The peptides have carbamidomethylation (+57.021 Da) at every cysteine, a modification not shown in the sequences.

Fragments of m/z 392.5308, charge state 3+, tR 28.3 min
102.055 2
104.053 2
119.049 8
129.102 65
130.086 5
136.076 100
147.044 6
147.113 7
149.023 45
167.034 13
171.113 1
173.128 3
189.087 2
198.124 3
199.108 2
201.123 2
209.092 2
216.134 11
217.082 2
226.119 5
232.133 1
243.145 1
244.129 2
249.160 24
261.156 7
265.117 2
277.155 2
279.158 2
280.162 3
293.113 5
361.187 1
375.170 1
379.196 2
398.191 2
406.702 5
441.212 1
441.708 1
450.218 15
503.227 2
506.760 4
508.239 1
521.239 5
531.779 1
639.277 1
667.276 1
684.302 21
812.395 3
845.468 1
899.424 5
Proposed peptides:
  YISKYEMNK 99%
Elemental formula: C53H82N12O16S
Theoretical neutral mass: 1174.5692 Da
Intensity explained: 77%
Bond coverage: 7 of 8
Source protein: Complement C3 (C3, P01027)
Residues: 1428-1436
Neutral mass: 1174.571 Da
Peak identities:
147.113,y1
261.156,y2
521.239,y4
684.302,y5
812.395,y6
406.702,y6^2
899.424,y7
450.218,y7^2
506.760,y8^2
277.155,b2
129.102,y1-H2O
130.086,y1-NH3
243.145,y2-H2O
244.129,y2-NH3
375.170,y3-NH3
503.227,y4-H2O
667.276,y5-NH3
398.191,y6-NH3^2
441.212,y7-H2O^2
441.708,y7-NH3^2
249.160,a2
173.128,IS-CO internal
198.124,SK-H2O internal
201.123,IS internal
216.134,SK internal
265.117,YE-CO internal
293.113,YE internal
361.187,SKY-H2O internal
379.196,SKY internal
508.239,SKYE internal
102.055,immonium E
104.053,immonium M
136.076,immonium Y

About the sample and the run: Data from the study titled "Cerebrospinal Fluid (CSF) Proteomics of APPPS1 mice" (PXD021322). Organism of origin: Mus musculus. Sample conditions: material: cerebrospinal fluid; time: adult. The protease used was trypsin. Fragmentation was carried out by HCD, with Q Exactive as the instrument.